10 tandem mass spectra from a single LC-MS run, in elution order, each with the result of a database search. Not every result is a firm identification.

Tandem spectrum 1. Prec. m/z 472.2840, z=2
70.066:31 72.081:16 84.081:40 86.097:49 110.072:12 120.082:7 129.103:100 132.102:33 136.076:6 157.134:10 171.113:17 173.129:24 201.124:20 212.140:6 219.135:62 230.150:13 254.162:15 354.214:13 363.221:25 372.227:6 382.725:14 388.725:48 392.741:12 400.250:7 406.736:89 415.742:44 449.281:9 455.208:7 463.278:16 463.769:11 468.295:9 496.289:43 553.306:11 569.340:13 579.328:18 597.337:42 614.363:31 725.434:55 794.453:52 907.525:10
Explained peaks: y1 = 132.102; y2 = 219.135; b2 = 254.162; b4 = 496.289; b5 = 597.337; b6 = 725.434; b6++ = 363.221; b7++ = 406.736; y2-H2O = 201.124; b5-H2O = 579.328; b6-H2O++ = 354.214; b7-H2O = 794.453; a4 = 468.295; a5 = 569.340; p-H2O++ = 463.278; p-NH3++ = 463.769; internal-TK-H2O = 212.140; internal-TK = 230.150; P immonium = 70.066; K-NH3 immonium = 84.081; L/I immonium = 86.097
Likeliest peptide: PRLETKSL
How sure: 85%
Other contenders: another sequence or form, probability 15%
Modified residues: none
Error: +3.8 ppm
Explained intensity: 63%
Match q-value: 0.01
Source protein: RNA demethylase ALKBH5 (ALKBH5, Q6P6C2)
Species: Homo sapiens
Neutral mass: 942.553 Da
Residues whose order the peaks leave open: P1-R2, L3-E4

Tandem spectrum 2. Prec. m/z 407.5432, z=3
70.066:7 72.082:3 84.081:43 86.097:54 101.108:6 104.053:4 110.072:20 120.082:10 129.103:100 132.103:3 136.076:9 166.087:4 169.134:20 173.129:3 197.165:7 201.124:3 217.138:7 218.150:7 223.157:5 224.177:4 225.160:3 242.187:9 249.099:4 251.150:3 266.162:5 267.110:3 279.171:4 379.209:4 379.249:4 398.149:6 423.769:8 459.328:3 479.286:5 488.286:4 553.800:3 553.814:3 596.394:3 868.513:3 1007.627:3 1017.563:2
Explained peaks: nothing assigned
Likeliest peptide: none found
Neutral mass: 1219.608 Da

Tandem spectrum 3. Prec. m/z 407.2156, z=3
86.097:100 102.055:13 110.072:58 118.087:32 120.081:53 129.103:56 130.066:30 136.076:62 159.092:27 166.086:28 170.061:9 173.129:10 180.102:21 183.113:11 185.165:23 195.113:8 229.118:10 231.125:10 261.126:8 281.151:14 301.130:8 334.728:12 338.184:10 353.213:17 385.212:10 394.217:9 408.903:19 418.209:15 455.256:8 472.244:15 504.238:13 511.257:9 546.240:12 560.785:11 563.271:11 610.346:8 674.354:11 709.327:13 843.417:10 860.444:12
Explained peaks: y1 = 118.087; y2 = 281.151; y3 = 418.209; y6 = 860.444; y7++ = 504.238; y8++ = 560.785; y6-NH3 = 843.417; y7-CH4SO++ = 472.244; a2 = 185.165; internal-IM[Oxidation] = 261.126; internal-HY = 301.130; internal-QKH = 394.217; L/I immonium = 86.097; H immonium = 110.072; Y immonium = 136.076; W immonium = 159.092
Likeliest peptide: VIM[Oxidation]WQKHYV
How sure: 99%
Other contenders: -
Modified residues: oxidation on M3
Error: +2.5 ppm
Explained intensity: 51%
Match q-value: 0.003
Source protein: Cytochrome c oxidase subunit 4 isoform 1, mitochondrial (COX4I1, P13073)
Species: Homo sapiens
Neutral mass: 1218.625 Da
Residues whose order the peaks leave open: W4-K6

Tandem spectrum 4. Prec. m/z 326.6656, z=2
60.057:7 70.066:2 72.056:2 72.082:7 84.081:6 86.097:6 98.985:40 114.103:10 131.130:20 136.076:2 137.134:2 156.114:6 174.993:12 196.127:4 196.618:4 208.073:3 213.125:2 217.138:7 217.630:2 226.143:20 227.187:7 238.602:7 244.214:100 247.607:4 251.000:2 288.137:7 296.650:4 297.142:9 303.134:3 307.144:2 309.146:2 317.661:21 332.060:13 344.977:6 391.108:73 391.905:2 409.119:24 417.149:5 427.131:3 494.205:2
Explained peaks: nothing assigned
Likeliest peptide: no confident match
Neutral mass: 651.317 Da

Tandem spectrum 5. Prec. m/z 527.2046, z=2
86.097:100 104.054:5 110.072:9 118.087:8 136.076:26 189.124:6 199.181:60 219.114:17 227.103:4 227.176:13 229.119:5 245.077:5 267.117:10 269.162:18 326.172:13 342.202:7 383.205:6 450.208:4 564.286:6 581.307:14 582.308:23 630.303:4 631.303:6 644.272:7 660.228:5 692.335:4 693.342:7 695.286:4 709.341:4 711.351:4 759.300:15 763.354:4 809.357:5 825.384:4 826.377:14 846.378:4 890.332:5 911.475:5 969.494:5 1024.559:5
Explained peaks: nothing assigned
Likeliest peptide: no peptide assigned
Neutral mass: 1052.395 Da

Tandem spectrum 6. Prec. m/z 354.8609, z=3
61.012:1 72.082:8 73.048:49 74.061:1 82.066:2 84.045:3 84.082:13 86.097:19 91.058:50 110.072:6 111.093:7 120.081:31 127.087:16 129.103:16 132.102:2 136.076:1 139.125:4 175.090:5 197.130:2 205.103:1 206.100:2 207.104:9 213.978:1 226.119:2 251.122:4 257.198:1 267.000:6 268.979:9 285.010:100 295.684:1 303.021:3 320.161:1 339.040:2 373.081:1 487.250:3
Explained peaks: nothing assigned
Likeliest peptide: unassigned
Neutral mass: 1061.561 Da

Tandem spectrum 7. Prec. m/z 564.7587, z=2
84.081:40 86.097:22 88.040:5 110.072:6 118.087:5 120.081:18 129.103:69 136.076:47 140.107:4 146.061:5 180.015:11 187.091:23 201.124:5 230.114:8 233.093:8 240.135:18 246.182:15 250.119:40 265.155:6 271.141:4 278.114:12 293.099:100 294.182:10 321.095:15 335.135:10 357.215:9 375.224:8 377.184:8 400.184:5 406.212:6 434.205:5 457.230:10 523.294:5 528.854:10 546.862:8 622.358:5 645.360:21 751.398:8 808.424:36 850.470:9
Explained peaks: nothing assigned
Likeliest peptide: no peptide assigned
Neutral mass: 1127.503 Da

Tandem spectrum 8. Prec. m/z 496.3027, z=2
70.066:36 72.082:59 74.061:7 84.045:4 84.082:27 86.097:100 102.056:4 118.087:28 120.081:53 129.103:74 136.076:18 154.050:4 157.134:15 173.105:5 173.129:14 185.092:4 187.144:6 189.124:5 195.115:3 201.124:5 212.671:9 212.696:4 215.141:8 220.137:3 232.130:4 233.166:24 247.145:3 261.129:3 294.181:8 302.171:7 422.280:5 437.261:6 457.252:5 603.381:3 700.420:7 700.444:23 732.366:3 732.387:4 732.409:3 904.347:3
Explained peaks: nothing assigned
Likeliest peptide: unassigned
Neutral mass: 990.591 Da

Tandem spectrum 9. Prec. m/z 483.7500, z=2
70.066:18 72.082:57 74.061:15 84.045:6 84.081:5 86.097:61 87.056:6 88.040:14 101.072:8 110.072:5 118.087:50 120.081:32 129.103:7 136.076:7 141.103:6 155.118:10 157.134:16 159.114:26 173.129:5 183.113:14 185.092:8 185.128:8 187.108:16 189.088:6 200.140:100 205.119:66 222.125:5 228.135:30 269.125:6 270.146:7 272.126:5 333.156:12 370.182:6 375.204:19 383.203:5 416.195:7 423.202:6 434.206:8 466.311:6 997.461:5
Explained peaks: y1 = 118.087; y2 = 205.119; b2 = 228.135; b3 = 375.204; y2-H2O = 187.108; a1 = 87.056; a2 = 200.140; internal-TS = 189.088; internal-FGQ = 333.156; internal-FGQT = 434.206; V immonium = 72.082; T immonium = 74.061; Q-NH3 immonium = 84.045; L/I immonium = 86.097; Q immonium = 101.072; F immonium = 120.081
Likeliest peptide: NLFGQTTSV
How sure: 55%
Other contenders: another sequence or form, probability 45%
Neutral mass: 965.485 Da

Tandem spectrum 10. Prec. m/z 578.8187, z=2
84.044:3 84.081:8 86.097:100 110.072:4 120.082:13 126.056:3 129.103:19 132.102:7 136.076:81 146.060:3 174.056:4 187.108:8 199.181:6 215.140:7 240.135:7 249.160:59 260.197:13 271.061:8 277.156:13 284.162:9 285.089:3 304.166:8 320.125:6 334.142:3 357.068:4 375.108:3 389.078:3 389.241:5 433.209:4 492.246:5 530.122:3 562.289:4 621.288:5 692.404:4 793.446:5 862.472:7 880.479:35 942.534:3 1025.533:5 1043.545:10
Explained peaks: nothing assigned
Likeliest peptide: none found
Neutral mass: 1155.623 Da

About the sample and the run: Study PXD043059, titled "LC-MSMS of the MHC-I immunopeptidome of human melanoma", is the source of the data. The sample comes from Homo sapiens. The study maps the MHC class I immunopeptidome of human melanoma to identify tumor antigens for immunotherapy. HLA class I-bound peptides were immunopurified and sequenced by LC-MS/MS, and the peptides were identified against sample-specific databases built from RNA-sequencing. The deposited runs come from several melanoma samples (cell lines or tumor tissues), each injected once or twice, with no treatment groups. The analysis was done without digesting the sample with a protease. The experiment used orbitrap as its mass spectrometer.